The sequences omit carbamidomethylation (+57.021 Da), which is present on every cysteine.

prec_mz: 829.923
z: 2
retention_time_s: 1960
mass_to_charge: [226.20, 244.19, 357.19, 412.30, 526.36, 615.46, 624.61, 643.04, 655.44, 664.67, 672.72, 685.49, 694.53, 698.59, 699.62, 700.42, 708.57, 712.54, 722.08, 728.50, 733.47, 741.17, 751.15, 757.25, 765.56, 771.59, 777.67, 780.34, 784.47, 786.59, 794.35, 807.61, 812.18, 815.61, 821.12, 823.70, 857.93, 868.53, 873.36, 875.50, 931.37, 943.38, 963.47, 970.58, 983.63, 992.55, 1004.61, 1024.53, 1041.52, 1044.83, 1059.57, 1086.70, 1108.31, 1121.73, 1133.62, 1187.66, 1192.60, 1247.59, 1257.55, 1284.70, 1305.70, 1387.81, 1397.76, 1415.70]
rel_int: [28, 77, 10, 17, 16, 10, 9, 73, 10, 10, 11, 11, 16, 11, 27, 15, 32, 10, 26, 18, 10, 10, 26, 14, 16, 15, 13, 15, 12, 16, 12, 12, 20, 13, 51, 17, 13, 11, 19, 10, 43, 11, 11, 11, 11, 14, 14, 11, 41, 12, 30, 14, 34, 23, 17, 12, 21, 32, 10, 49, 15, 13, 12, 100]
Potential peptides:
1. SASEPKKFEENPAPK, 0.99
Modified residues: none
Chemical formula: C73H115N19O25
Calculated monoisotopic mass: 1657.8312 Da
Intensity explained: 53%
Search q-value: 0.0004
Protein's organism: Pogona vitticeps
Observed mass: 1657.831 Da
Stretches of unproven order: S3-E4, P12-A13, P14-K15
Fragment matches: y2-H2O at 226.20; y2 at 244.19; b4-H2O at 357.19; y4 at 412.30; y5 at 526.36; y11++ at 643.04; y6 at 655.44; b13++ at 708.57; b7 at 728.50; y13++ at 751.15; y7 at 784.47; y14++ at 786.59; p-H2O++ at 821.12; b8 at 875.50; y8 at 931.37; b9 at 1004.61; y9 at 1059.57; b10 at 1133.62; y10 at 1187.66; b11 at 1247.59; y11 at 1284.70; b13-H2O at 1397.76; b13 at 1415.70

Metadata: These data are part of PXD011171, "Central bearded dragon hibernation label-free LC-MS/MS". The origin of the sample is Pogona vitticeps. The study profiles transcriptome and proteome changes across the hibernation season in a reptile, the central bearded dragon. Brain, heart and skeletal muscle were taken from three male animals per time point; proteomics compared late hibernation with 2 months post-arousal using label-free quantification. The peptides result from digestion with trypsin. The measurements were made on Orbitrap Fusion Lumos. Low-resolution MS/MS; allow 0.5 m/z on fragment masses.